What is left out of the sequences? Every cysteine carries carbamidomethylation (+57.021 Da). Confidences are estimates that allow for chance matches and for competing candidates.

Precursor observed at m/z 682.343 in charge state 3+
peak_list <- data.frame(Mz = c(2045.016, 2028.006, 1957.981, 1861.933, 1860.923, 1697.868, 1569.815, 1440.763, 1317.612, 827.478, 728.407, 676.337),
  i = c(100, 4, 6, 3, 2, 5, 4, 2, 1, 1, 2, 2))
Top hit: SPYQEFTDHLVK[+86.0368]THTR (speculative, 35%); something unlisted (fair, 65%)
Neutral mass: 2044.007 Da
Peaks accounted for:
m/z 676.337: precursor-H2O(3+)
m/z 728.407: y5
m/z 827.478: y6
m/z 1317.612: b11
m/z 1440.763: y11
m/z 1569.815: y12
m/z 1697.868: y13
m/z 1860.923: y14
m/z 1861.933: y14 isotope
m/z 1957.981: y15
m/z 2045.016: precursor

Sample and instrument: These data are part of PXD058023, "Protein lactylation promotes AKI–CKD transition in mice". The biological material was derived from Mus musculus. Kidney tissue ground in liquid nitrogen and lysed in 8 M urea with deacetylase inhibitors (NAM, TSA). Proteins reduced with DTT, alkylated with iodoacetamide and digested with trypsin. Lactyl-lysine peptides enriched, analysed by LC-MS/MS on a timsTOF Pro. Cleaved with trypsin. Tandem mass spectra were obtained on timsTOF Pro. The software merged each recognised isotope cluster into one peak at charge 1.